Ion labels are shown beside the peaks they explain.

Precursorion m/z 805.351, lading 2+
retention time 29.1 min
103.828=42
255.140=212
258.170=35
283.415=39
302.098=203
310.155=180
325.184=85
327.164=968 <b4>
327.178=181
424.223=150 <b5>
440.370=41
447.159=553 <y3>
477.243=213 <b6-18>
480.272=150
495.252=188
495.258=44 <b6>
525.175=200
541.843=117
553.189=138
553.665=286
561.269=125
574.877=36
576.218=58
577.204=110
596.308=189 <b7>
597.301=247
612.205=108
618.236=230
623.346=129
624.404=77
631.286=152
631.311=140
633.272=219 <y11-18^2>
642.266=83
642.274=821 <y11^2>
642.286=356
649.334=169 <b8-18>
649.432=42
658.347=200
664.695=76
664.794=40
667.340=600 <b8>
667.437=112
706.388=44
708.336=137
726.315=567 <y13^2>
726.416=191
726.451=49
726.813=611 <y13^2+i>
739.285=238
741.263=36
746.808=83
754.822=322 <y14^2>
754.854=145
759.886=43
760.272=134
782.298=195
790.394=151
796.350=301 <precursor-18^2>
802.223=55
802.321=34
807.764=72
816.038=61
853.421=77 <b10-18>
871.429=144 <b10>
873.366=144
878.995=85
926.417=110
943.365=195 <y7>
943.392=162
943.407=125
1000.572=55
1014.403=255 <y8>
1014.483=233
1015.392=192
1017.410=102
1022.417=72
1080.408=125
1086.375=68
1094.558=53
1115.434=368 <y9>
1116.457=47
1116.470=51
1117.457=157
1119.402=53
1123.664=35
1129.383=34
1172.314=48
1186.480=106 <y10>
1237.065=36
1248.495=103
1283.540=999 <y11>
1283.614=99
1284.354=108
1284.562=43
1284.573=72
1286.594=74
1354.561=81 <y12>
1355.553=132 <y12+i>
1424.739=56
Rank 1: TGPAPATAGFYEY[Phospho]GK (confidence 98%)
Mods: phosphorylation on Y13 | Bonds covered: 10 of 14 | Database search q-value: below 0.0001 | From protein: RNA-binding protein 20 (RBM20, Q5T481) | Location: 219-233 | Taxon: Homo sapiens | Precursor neutral mass: 1608.687 Da | Order not shown by the fragments: G9-F10, Y11-E12, Y13-K15

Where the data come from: Derived from Homo sapiens. Cleavage enzyme: trypsin.